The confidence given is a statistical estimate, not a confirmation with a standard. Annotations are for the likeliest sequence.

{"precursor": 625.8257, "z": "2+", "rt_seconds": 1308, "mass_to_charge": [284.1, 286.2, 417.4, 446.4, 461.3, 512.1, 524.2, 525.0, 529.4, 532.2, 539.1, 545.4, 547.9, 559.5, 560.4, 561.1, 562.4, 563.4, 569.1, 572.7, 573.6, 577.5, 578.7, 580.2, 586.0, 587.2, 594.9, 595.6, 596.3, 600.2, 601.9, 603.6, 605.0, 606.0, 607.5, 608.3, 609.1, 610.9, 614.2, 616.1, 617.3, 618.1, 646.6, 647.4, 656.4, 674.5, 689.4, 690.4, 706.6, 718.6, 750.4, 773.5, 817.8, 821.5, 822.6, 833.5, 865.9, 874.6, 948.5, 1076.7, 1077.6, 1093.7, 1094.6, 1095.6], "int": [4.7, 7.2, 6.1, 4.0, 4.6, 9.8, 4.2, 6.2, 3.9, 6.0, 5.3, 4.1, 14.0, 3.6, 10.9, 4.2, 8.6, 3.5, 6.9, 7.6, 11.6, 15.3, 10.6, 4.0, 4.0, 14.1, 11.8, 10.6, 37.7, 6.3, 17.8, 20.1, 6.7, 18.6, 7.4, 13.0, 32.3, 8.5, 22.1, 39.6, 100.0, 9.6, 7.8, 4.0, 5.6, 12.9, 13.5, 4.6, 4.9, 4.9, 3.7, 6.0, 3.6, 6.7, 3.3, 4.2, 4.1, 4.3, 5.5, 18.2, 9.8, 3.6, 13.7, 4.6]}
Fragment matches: 577.5 y4, 706.6 y5 +E, 569.1 y9++, 286.2 b3 +[Carbamidomethyl]-GGN, 417.4 b4 +M, 545.4 b5 +K, 674.5 b6 +E, 773.5 b7 +V, 1076.7 b9 +FR, 461.3 y3-NH3, 559.5 y4-H2O, 689.4 y5-NH3, 948.5 y7-NH3, 656.4 b6-H2O, 690.4 y5-NH3 M+1, 1077.6 b9 M+1
Proposed peptide: [Carbamidomethyl]-GGNMKEVFRR
Probability correct: 0.55
Next best: GGNMK[Carbamidomethyl]EVFRR (0.15)
Positional isomers that this scan does not fully resolve.
Neutral mass: 1249.637 Da

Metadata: Biological source: Mus musculus. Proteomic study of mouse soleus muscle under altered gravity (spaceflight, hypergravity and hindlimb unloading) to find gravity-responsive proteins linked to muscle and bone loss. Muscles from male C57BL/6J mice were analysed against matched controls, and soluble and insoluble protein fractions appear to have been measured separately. Proteins were digested with trypsin. The peptide ions were fragmented by CID; the mass spectrometer was LTQ Orbitrap Elite. Fragment m/z values are accurate only to about 0.5.